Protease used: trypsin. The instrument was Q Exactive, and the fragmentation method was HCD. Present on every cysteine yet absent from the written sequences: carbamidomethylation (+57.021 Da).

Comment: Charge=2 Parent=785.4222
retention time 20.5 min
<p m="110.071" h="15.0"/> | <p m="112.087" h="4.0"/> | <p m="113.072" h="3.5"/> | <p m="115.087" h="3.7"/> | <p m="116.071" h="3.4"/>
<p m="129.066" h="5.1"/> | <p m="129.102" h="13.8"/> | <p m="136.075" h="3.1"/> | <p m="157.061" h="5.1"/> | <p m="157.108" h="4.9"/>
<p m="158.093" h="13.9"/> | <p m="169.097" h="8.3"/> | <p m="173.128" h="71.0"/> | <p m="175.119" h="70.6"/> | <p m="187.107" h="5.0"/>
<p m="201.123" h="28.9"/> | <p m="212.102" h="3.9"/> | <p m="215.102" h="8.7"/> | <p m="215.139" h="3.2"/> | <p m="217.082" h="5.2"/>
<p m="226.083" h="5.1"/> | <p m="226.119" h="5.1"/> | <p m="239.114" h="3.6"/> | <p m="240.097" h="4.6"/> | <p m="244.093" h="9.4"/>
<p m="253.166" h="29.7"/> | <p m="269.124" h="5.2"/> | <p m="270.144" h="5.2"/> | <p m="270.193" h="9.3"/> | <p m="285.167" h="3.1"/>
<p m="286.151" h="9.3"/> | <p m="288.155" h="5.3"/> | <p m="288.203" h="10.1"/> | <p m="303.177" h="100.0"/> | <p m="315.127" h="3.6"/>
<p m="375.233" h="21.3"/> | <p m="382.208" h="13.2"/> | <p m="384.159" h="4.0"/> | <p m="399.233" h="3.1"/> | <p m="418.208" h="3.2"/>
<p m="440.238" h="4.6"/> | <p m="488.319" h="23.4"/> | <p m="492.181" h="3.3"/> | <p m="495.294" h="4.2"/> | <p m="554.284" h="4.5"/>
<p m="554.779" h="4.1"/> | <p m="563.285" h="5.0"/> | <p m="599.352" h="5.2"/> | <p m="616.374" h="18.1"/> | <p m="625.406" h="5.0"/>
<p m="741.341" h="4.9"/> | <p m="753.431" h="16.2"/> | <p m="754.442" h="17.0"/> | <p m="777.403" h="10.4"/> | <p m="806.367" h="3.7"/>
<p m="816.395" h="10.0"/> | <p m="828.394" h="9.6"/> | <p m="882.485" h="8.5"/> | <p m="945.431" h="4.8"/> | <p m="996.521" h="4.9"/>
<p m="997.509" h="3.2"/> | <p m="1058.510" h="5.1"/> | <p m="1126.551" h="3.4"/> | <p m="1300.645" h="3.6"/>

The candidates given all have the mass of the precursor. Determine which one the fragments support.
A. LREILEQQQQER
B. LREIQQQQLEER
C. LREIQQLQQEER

Answer: A
Series b and y, matched ions: 9 for A, 5 for B and 5 for C.

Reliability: 95%
Matched peaks: 112.087: immonium R-NH3, 157.108: y1-H2O, 158.093: y1-NH3, 175.119: y1, 253.166: b2-NH3, 270.193: b2, 286.151: y2-H2O, 382.208: b3-NH3, 399.233: b3, 495.294: b4-NH3, 625.406: b5, 754.442: b6, 816.395: y6, 945.431: y7, 1058.510: y8, 1300.645: y10